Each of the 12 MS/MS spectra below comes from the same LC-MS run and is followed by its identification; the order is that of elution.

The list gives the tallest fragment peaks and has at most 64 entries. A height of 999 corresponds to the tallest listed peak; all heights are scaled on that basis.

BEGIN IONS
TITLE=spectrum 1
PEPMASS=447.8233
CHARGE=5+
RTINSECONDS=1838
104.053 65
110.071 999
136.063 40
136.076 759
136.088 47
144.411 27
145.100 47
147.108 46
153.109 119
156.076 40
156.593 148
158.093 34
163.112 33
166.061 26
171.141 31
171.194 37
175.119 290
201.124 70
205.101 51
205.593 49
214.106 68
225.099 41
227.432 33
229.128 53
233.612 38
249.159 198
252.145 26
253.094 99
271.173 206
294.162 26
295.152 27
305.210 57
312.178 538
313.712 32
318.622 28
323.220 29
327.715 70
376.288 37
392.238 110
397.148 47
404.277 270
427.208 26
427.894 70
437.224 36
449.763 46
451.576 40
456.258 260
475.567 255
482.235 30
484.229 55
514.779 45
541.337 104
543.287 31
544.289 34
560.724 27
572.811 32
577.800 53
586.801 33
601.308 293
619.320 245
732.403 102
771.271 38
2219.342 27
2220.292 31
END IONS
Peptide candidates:
- [+304.2054]-VHLENMGSHDIVDGN[+0.9840]HR (90%)
Fragment matches: 110.07: immonium H, 312.18: y2, 175.12: y1, 404.28: b1, 475.57: b10³⁺, 271.17: b2²⁺, 156.59: y2²⁺, 392.24: b4²⁺, 541.34: b2, 253.09: internal-HD, 327.72: b3²⁺, 214.11: y3²⁺, 104.05: immonium M, 305.21: whole tag, 484.23: y4, 577.80: b8-H2O²⁺, 205.59: y3-NH3²⁺, 397.15: internal-GSHD, 514.78: b6²⁺, 225.10: internal-SH, 376.29: a1, 437.22: b9³⁺, 158.09: y1-NH3, 586.80: b8²⁺, 543.29: b7²⁺, 295.15: y2-NH3, 427.21: y3

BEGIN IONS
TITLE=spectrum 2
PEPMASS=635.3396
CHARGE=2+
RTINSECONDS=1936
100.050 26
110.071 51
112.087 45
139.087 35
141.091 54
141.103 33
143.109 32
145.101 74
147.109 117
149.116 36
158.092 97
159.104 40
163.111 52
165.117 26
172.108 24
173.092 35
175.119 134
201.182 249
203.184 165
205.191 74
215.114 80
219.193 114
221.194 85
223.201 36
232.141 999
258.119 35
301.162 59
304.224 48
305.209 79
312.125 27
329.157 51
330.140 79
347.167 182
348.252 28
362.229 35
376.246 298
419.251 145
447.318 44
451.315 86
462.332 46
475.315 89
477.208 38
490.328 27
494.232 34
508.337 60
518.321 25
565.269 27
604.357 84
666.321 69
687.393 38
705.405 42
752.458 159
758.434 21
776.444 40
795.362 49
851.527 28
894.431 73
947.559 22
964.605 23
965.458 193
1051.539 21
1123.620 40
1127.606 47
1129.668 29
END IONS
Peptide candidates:
- [+304.2054]-AVETAFN[+0.9840]GR (99%)
Fragment matches: 232.14: y2, 376.25: b1, 347.17: y3, 175.12: y1, 158.09: y1-NH3, 475.32: b2, 604.36: b3, 215.11: y2-NH3, 330.14: y3-NH3, 894.43: y8, 666.32: y6, 329.16: y3-H2O, 795.36: y7, 112.09: immonium R-NH3, 447.32: a2, 705.41: b4, 776.44: b5, 687.39: b4-H2O, 477.21: y4-NH3, 173.09: internal-TA, 494.23: y4, 348.25: a1, 565.27: y5, 758.43: b5-H2O

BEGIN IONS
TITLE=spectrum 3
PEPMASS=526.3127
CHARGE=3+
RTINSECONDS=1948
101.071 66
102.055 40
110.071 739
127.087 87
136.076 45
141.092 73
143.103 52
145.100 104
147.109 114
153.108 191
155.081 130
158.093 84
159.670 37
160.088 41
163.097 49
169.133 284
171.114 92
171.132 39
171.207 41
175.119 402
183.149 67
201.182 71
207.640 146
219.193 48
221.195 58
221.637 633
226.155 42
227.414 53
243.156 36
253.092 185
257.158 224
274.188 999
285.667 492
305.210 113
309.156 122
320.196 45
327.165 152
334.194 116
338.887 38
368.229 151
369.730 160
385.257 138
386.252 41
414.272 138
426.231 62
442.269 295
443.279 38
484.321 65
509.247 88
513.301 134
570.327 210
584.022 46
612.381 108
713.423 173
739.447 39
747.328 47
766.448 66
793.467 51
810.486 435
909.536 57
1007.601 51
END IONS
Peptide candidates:
- [+304.2054]-HAGPVPTQVPLR via the M+1 peak (99%)
Fragment matches: 110.07: immonium H, 221.64: b1²⁺, 285.67: b3²⁺, 810.49: y7, 175.12: y1, 442.27: b1, 257.16: b2²⁺, 570.33: b3, 713.42: y6, 327.17: internal-PTQ, 368.23: y3-NH3, 385.26: y3, 414.27: a1, 513.30: b2, 155.08: internal-GP, 309.16: internal-PTQ-H2O, 334.19: b4²⁺, 305.21: whole tag, 612.38: y5, 127.09: internal-GP-CO, 158.09: y1-NH3, 101.07: immonium Q, 766.45: b5, 484.32: y4, 426.23: internal-VPTQ, 909.54: y8, 793.47: y7-NH3

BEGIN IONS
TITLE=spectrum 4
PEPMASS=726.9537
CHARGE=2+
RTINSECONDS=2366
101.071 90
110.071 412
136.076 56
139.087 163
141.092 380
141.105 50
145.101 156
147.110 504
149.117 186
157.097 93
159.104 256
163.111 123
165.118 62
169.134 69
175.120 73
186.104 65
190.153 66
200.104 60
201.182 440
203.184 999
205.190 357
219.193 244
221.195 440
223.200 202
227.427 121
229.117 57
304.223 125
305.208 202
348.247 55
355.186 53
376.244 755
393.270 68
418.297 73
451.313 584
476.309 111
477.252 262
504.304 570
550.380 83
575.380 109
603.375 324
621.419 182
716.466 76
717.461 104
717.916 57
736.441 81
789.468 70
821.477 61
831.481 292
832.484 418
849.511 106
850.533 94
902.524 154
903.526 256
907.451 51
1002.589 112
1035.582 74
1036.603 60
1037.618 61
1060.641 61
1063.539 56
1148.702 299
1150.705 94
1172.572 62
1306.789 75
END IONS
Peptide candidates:
- [+304.2054]-AQVLDAVK[+304.2054] via the M+1 peak (99%)
Fragment matches: 376.24: b1, 451.31: y1, 504.30: b2, 832.48: b5 iso1, 603.38: b3, 831.48: b5, 903.53: b6 iso1, 305.21: whole tag, 621.42: y3, 902.52: b6, 476.31: a2, 575.38: a3, 849.51: y5, 717.46: precursor-H2O²⁺, 101.07: immonium Q, 550.38: y2, 736.44: y4, 716.47: b4, 348.25: a1

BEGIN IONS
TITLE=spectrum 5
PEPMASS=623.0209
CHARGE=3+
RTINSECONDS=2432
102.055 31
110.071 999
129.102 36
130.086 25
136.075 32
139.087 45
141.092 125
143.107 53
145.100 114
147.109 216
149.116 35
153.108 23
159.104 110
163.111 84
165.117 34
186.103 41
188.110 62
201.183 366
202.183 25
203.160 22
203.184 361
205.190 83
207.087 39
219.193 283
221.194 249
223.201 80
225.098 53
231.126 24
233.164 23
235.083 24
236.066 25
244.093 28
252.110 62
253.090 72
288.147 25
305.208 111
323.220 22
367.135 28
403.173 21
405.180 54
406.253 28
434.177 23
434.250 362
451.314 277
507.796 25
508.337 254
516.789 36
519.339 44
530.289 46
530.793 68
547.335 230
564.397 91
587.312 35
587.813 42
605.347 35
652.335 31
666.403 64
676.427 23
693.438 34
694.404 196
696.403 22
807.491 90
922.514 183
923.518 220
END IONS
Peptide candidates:
- [+304.2054]-ELFLDHNELK[+304.2054] via the M+1 peak (85%)
- [+304.2054]-ELFLDHN[+0.9840]ELK[+304.2054] (10%)
Fragment matches (best match): 110.07: immonium H, 434.25: b1, 451.31: y1, 547.34: b2, 923.52: b5 iso1, 694.40: b3, 922.51: b5, 305.21: whole tag, 564.40: y2, 807.49: b4, 253.09: internal-DH, 530.79: b6²⁺ iso1, 666.40: a3, 252.11: internal-HN, 225.10: internal-DH-CO, 530.29: b6²⁺, 519.34: a2, 587.81: b7²⁺ iso1, 587.31: b7²⁺, 693.44: y3, 102.06: immonium E, 406.25: a1, 244.09: internal-NE, 367.14: internal-DHN

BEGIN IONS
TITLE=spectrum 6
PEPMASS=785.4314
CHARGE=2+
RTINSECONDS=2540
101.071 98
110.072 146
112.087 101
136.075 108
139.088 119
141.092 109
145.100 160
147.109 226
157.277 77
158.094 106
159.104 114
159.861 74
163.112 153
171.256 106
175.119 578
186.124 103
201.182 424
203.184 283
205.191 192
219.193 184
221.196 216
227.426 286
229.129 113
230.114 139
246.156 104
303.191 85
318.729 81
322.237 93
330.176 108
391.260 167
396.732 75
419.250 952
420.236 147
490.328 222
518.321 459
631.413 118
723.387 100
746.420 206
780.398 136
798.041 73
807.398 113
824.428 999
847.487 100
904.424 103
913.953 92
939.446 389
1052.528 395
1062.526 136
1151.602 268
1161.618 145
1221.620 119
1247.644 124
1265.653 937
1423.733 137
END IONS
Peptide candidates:
- [+304.2054]-NVIN[+0.9840]TFTQTAR (99%)
Fragment matches: 824.43: y7, 419.25: b1, 175.12: y1, 518.32: b2, 1052.53: y9, 939.45: y8, 1151.60: y10, 490.33: a2, 391.26: a1, 230.11: internal-TQ, 631.41: b3, 807.40: y7-NH3, 229.13: y2-NH3, 330.18: y3-NH3, 158.09: y1-NH3, 246.16: y2, 112.09: immonium R-NH3, 847.49: b5, 723.39: y6, 101.07: immonium Q

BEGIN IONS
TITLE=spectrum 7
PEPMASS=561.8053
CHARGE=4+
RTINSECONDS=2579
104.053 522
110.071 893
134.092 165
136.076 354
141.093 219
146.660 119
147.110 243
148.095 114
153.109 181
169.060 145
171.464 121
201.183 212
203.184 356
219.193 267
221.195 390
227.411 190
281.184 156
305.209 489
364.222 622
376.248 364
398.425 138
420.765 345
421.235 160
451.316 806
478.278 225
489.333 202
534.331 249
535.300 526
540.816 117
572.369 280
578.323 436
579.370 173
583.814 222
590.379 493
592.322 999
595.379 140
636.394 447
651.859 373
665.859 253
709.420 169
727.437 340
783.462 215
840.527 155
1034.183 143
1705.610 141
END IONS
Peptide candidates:
- [+304.2054]-AITHLN[+0.9840]NNFMFGQK[+304.2054] (85%)
- [+304.2054]-AITHLNN[+0.9840]NFMFGQK[+304.2054] (15%)
Fragment matches (best match): 592.32: b8²⁺, 110.07: immonium H, 451.32: y1, 364.22: b4²⁺, 535.30: b7²⁺, 104.05: immonium M, 590.38: b3, 305.21: whole tag, 636.39: y3, 376.25: b1, 420.77: b5²⁺, 727.44: b4, 572.37: b3-H2O, 665.86: b9²⁺, 478.28: b6²⁺, 783.46: y4, 489.33: b2, 579.37: y2, 840.53: b5

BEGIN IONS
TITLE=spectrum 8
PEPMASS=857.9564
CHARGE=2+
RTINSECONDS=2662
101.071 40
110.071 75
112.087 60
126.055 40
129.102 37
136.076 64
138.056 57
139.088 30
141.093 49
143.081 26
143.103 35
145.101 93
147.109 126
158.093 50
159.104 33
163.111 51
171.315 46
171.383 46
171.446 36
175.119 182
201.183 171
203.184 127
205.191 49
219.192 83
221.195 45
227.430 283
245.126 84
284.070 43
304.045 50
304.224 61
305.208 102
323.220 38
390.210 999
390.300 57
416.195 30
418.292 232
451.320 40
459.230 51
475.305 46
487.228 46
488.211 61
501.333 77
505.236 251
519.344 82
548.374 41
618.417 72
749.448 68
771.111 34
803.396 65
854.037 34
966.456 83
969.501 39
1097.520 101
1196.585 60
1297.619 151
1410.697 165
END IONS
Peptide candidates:
- [+304.2054]-LTVMYGQIN[+0.9840]GASR (99%)
Fragment matches: 390.21: y4, 505.24: y5, 418.29: b1, 175.12: y1, 1297.62: y12, 1097.52: y10, 245.13: y2-NH3, 966.46: y9, 519.34: b2, 501.33: b2-H2O, 618.42: b3, 749.45: b4, 803.40: y8, 136.08: immonium Y, 488.21: y5-NH3, 112.09: immonium R-NH3, 1196.59: y11, 390.30: a1, 158.09: y1-NH3, 487.23: y5-H2O, 101.07: immonium Q

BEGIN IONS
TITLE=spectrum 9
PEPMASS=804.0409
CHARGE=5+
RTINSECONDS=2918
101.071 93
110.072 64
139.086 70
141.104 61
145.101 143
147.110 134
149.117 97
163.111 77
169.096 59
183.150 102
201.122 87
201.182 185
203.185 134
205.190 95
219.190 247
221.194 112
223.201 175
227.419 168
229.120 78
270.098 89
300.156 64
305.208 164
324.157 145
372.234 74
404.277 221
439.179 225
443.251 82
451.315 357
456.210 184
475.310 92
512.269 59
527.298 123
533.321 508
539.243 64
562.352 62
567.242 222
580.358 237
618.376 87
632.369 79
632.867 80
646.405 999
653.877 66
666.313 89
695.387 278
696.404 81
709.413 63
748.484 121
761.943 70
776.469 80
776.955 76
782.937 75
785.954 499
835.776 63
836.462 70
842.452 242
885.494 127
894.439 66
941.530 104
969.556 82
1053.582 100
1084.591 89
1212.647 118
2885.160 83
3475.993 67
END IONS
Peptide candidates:
- [+304.2054]-VELPPEDQVQAPPEEK[+304.2054]PAPLATEVFDEK[+304.2054] via the M+1 peak (90%)
Fragment matches: 646.41: b3, 533.32: b2, 451.32: y1, 695.39: y3, 842.45: y4, 580.36: y2, 439.18: internal-PPED, 567.24: internal-PPEDQ, 404.28: b1, 324.16: internal-PPE, 885.49: internal-PPEEK[+304.2054], 1212.65: b8, 941.53: y5, 101.07: immonium Q, 1084.59: b7, 969.56: b6, 562.35: y2-H2O, 512.27: internal-PLATE

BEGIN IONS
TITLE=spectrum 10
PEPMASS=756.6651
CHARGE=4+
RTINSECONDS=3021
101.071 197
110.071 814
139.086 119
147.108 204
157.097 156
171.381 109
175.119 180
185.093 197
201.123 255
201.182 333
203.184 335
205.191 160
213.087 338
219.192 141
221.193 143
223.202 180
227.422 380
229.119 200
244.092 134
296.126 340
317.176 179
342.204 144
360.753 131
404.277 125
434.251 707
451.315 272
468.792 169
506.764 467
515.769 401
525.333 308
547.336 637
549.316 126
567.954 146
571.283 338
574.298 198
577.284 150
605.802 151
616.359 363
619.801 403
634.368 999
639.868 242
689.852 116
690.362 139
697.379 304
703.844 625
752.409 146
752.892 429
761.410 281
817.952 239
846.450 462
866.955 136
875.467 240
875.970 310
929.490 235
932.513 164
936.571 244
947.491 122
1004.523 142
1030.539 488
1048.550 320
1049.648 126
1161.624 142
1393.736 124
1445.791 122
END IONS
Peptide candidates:
- [+304.2054]-EISPDTTLLDLQN[+0.9840]NDISELRK[+304.2054] (95%)
Fragment matches: 634.37: b3, 434.25: b1, 547.34: b2, 1030.54: b7-H2O, 846.45: b5, 752.89: y10-NH3²⁺, 616.36: b3-H2O, 213.09: internal-PD, 1048.55: b7, 875.97: y12²⁺ iso1, 525.33: y6²⁺, 697.38: y9²⁺, 761.41: y10²⁺, 451.32: y1, 201.12: internal-IS, 936.57: y5, 639.87: y8²⁺, 875.47: y12²⁺, 817.95: y11²⁺, 929.49: b6-H2O, 229.12: internal-LD, 185.09: internal-SP, 101.07: immonium Q, 468.79: y5²⁺, 157.10: internal-SP-CO, 752.41: precursor-NH3⁴⁺, 1161.62: b8, 866.96: y12-NH3²⁺, 244.09: internal-QN[+0.9840], 360.75: y3²⁺, 1049.65: y6, 1393.74: y9, 947.49: b6

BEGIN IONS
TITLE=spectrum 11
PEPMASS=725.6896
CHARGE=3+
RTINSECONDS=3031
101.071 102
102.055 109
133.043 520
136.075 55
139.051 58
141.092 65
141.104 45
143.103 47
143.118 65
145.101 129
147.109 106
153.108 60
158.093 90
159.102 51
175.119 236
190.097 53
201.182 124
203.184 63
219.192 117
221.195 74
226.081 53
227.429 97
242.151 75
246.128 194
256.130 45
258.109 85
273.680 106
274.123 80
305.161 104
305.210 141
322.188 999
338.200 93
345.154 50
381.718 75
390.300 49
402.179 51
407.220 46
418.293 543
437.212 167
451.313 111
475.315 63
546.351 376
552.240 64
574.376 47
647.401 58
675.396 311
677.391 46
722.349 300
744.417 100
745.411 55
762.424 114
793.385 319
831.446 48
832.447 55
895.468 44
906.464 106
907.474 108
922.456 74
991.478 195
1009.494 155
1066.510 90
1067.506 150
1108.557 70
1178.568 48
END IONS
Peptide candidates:
- [+304.2054]-LQESC[+57.0215]SVC[+57.0215]LAGLDDFR via the M+1 peak (99%)
Fragment matches: 322.19: y2, 418.29: b1, 133.04: immonium C(cam), 546.35: b2, 793.39: y7, 675.40: b3, 722.35: y6, 175.12: y1, 991.48: b6-H2O, 246.13: internal-C[+57.0215]L-CO, 437.21: y3, 1009.49: b6, 1067.51: y9 iso1, 305.21: whole tag, 762.42: b4, 102.06: immonium E, 907.47: y8 iso1, 906.46: y8, 305.16: y2-NH3, 101.07: immonium Q, 744.42: b4-H2O, 1066.51: y9, 158.09: y1-NH3, 258.11: internal-QE, 274.12: internal-C[+57.0215]L, 242.15: internal-LAG, 922.46: b5, 1108.56: b7, 552.24: y4, 647.40: a3, 745.41: b4-NH3, 402.18: internal-C[+57.0215]LAG, 390.30: a1

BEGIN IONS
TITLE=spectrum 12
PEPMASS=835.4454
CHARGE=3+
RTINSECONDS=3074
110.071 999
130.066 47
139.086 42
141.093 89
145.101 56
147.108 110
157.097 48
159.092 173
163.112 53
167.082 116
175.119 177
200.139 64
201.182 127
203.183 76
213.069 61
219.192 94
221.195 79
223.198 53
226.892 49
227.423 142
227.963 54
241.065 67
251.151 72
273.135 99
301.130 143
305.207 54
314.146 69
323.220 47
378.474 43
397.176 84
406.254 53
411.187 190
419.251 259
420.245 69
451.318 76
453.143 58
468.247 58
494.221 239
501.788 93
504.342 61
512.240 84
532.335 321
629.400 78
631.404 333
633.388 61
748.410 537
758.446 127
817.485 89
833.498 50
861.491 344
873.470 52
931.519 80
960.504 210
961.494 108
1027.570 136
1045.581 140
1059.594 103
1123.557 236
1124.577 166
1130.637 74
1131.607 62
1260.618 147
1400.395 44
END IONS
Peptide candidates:
- [+304.2054]-NLVWNAGALHYSDEVEIIR via the M+1 peak (99%)
Fragment matches: 110.07: immonium H, 631.40: b3, 532.34: b2, 419.25: b1, 1123.56: y9, 960.50: y8, 175.12: y1, 159.09: immonium W, 1260.62: y10, 301.13: internal-WN, 758.45: y6, 1059.59: b7, 273.14: internal-WN-CO, 817.49: b4, 931.52: b5, 629.40: y5, 1130.64: b8, 251.15: internal-LH, 314.15: internal-NAGA, 504.34: a2, 873.47: y7

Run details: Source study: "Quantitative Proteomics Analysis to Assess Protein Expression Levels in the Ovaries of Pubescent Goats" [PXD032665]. Sample organism: Capra hircus. Conditions of this sample: strain: Anhui white goat; material: ovary; itraq mix: prepubertal and pubertal ovaries. Protein cleavage by trypsin. Acquisition instrument: Q Exactive HF.